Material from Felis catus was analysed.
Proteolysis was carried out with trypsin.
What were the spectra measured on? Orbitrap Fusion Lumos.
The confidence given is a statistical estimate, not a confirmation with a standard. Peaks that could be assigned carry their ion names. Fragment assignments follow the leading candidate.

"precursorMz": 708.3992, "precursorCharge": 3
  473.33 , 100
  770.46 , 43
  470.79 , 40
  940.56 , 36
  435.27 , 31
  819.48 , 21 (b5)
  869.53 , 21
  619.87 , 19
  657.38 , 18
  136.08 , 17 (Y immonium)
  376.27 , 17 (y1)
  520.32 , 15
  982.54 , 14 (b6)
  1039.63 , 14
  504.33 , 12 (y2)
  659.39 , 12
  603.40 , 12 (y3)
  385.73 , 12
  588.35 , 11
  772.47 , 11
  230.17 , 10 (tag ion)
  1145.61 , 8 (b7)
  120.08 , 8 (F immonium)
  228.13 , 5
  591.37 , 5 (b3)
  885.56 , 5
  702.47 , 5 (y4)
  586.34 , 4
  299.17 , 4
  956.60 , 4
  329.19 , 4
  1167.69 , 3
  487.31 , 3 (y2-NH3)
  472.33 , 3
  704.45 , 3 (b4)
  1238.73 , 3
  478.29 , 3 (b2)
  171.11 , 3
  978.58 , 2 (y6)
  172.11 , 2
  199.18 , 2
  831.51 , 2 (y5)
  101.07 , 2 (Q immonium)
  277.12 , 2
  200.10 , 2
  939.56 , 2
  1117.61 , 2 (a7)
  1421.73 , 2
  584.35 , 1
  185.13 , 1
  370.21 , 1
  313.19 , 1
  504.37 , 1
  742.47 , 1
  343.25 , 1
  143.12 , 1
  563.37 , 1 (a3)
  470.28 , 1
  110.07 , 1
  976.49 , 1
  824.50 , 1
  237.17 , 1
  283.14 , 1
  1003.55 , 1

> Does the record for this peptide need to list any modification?
Yes. To be listed: a TMT 6/10/11-plex tag on the N-terminus and a TMT 6/10/11-plex tag on K13.

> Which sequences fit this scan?
* [TMT6plex]-TFIIDYYFEVVQK[TMT6plex] | 99%

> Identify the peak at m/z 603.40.
Assignment for m/z 603.40: y3, i.e. the last 3 residues (VQK), charge 1+.